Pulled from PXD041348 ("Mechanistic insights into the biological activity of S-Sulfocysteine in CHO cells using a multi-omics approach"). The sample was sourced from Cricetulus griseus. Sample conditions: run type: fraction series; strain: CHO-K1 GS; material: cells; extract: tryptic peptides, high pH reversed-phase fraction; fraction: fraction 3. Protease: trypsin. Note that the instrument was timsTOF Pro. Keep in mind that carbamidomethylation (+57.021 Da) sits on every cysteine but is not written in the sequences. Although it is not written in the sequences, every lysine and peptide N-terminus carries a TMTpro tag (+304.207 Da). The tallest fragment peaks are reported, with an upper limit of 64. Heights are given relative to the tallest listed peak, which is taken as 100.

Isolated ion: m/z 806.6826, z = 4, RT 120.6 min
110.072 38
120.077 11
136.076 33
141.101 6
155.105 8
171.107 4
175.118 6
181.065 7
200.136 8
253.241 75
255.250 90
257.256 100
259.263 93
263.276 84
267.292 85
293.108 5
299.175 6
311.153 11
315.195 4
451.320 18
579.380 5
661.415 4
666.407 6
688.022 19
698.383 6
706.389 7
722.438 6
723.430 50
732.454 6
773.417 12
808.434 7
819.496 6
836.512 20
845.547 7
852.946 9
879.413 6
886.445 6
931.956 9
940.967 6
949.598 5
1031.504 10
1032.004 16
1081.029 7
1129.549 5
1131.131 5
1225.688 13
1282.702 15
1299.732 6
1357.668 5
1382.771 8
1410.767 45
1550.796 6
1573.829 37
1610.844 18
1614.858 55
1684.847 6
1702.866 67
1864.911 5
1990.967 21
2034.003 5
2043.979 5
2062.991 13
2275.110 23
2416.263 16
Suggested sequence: ISGVALHDQGQYECQAVNIIGSQK, 99%
PTMs: only the fixed ones | Calculated monoisotopic mass: 3222.6952 Da | Explained intensity: 37% | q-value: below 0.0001 | Protein match: Peroxidasin (Pxdn, G3HBI1) | Organism: Cricetulus griseus | Neutral mass: 3222.701 Da
Peak assignments:
110.07 immonium H
136.08 immonium Y
451.32 y1
579.38 y2
661.42 b4
666.41 y3
723.43 y4
732.45 b5
819.50 y5-NH3
836.51 y5
845.55 b6
931.96 b14^2
949.60 y6
1031.50 b16^2
1032.00 b16^2 13C
1081.03 b17^2
1129.55 b18-NH3^2
1225.69 b9
1282.70 b10
1382.77 a11
1410.77 b11
1573.83 b12
1684.85 b13-H2O
1702.87 b13
1990.97 b15
2043.98 b16-H2O
2275.11 b18